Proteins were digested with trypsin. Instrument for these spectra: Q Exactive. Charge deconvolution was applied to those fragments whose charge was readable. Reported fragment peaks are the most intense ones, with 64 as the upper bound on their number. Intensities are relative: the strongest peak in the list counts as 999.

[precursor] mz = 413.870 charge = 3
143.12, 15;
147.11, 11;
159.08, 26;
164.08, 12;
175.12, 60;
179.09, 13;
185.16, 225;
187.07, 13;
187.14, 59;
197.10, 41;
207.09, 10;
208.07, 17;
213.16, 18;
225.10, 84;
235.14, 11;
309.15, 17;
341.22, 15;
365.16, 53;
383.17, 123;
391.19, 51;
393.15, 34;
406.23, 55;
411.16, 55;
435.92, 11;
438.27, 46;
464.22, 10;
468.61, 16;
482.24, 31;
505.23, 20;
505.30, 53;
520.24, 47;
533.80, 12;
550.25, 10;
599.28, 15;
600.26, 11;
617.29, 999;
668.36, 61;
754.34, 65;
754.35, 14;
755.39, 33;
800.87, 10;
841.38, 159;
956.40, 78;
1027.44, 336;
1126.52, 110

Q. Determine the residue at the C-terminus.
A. That is arginine (R).

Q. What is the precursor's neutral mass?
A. 1238.588 Da = 3 × (m/z − 1.00728).

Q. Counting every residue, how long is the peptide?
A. 11 residues.

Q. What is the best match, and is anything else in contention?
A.
#1 LVADSHPESER (99%)

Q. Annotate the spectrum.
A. y1 at 175.12, y3 at 391.19, y4 at 520.24, y5 at 617.29, y5++ at 309.15, y6 at 754.35, y7 at 841.38, y8 at 956.40, y9 at 1027.44, y10 at 1126.52, b2 at 213.16, y5-H2O at 599.28, y5-NH3 at 600.26, a2 at 185.16, AD-CO internal at 159.08, AD internal at 187.07, SH-CO internal at 197.10, SH-H2O internal at 207.09, SH internal at 225.10, ADSH internal at 411.16

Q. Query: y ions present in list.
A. y1, y3, y4, y5, y6, y7, y8, y9 and y10.

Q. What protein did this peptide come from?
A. Spectrin beta chain, non-erythrocytic 1 (SPTBN1, Q01082), residues 1658 to 1668.

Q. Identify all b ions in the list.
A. b2.